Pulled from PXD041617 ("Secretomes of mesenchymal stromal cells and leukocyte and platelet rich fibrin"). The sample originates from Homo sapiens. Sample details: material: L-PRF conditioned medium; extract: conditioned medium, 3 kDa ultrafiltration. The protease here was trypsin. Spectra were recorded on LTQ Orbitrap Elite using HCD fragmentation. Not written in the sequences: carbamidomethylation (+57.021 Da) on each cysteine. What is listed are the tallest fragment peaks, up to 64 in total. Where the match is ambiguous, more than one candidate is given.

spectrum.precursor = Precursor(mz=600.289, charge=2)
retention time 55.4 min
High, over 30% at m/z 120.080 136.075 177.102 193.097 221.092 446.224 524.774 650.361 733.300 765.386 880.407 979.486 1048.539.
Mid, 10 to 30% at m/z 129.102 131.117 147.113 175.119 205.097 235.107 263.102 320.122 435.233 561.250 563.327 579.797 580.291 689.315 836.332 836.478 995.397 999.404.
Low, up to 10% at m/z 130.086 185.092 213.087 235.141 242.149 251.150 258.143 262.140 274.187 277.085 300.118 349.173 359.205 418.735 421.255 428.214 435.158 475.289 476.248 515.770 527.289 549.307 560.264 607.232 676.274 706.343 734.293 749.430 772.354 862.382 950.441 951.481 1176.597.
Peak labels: 175.119: y1 +R; 274.187: y2 +V; 421.255: y3 +F; 549.307: y4 +Q; 650.361: y5 +T; 765.386: y6 +D; 880.407: y7 +D; 979.486: y8 +V; 221.092: b2 +GY; 193.097: a2; 476.248: internal TQFV; 120.080: immonium F; 136.075: immonium Y
Peptide candidates:
1. GYVDDTQFVR (0.99)
Explained intensity: 41%
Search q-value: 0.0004
Measured neutral mass: 1198.563 Da
Termini: one end was not made by the enzyme